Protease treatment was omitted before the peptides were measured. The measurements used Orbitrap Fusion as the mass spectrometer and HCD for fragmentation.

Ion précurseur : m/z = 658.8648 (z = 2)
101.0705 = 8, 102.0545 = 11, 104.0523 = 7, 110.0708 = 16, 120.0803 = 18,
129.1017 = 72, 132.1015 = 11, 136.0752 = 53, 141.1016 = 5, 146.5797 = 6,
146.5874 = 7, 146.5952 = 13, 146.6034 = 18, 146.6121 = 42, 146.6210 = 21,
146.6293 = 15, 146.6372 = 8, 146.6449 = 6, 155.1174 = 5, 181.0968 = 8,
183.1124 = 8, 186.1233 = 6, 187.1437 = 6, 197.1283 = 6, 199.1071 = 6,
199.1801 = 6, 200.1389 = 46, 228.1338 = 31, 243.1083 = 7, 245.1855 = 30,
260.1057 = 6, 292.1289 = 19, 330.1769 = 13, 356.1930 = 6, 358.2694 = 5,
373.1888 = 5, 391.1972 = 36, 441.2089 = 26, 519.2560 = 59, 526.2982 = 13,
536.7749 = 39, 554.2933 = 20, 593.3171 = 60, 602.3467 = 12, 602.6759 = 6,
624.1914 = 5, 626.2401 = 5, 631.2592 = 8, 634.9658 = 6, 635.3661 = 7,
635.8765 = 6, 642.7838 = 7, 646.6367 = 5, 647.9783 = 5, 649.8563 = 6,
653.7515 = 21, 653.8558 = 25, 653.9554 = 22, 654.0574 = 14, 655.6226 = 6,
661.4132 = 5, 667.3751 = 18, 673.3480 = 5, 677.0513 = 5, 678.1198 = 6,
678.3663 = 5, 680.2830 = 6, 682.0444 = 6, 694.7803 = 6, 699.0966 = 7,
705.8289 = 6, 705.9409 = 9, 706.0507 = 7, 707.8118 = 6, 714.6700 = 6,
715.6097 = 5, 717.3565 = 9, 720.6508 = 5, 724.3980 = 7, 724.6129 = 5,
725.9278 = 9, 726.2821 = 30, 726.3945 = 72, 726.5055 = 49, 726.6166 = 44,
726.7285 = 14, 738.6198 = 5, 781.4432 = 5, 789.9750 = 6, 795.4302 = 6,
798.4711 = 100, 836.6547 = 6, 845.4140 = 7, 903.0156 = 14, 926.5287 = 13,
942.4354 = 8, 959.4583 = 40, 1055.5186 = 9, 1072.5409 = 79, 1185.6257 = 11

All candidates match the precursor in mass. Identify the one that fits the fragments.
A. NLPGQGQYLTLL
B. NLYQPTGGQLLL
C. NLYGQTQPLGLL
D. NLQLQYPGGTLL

Answer: B
Tally of matched b and y ions: 5 for A, 12 for B, 7 for C and 6 for D.

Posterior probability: 99%
Peaks accounted for: imm. Q at 101.07; y_1 at 132.10; imm. Y at 136.08; a_2 at 200.14; b_2 at 228.13; int. GGQ at 243.11; y_2 at 245.19; int. GGQL at 356.19; y_3 at 358.27; b_3-H2O at 373.19; b_3 at 391.20; int. PTGGQ at 441.21; b_4 at 519.26; int. PTGGQL at 554.29; p-H2O^2 at 649.86; b_6 at 717.36; y_8-NH3 at 781.44; y_8 at 798.47; y_9 at 926.53; b_9-NH3 at 942.44; b_9 at 959.46; b_10-NH3 at 1055.52; b_10 at 1072.54; b_11 at 1185.63